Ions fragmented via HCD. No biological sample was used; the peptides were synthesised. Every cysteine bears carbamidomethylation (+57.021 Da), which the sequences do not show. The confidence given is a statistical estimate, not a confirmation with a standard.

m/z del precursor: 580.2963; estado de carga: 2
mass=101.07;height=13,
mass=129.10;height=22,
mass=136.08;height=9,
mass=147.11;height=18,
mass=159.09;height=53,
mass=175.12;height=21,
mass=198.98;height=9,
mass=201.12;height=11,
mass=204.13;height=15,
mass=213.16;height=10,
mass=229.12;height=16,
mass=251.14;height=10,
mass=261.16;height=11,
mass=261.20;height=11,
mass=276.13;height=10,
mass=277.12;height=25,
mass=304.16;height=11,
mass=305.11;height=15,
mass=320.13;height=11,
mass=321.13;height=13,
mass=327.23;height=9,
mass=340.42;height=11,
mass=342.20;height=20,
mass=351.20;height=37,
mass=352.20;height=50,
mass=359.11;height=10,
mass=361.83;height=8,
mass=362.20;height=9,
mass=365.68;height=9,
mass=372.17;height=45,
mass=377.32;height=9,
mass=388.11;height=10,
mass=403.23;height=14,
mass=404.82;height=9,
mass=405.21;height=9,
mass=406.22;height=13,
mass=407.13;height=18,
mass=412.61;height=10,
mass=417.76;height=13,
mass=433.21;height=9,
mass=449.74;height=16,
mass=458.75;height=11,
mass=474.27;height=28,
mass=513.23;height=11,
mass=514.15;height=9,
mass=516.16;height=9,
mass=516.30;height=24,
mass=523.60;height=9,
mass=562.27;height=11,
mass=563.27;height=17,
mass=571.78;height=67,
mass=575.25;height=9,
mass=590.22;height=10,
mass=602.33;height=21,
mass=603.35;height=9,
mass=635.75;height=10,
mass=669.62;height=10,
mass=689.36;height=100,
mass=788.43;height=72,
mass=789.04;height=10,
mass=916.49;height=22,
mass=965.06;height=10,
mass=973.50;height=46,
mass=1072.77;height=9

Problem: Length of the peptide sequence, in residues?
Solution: The peptide has 10 residues.

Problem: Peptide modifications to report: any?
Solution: None.

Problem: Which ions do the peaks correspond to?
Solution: 689.36 is y6, 788.43 is y7, 571.78 is prec-NH3++, 159.09 is imm(W), 973.50 is y9, 372.17 is b3, 474.27 is y4, 916.49 is y8, 602.33 is y5, 175.12 is y1, 449.74 is y8-H2O++, 229.12 is VE internal, 403.23 is y3, 101.07 is imm(Q), 304.16 is y2, 458.75 is y8++, 201.12 is VE-CO internal

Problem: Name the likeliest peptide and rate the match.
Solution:
1. WGQVSQAVER | 0.99

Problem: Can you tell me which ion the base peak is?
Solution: The peak at m/z 689.36 belongs to y6, i.e. the last 6 residues (SQAVER), charge 1+.

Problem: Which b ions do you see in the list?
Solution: b3.

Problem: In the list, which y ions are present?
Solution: y1, y2, y3, y4, y5, y6, y7, y8 and y9.

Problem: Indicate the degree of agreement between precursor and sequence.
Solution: The calculated value is m/z 580.2964, and the resulting error is -0.1 ppm.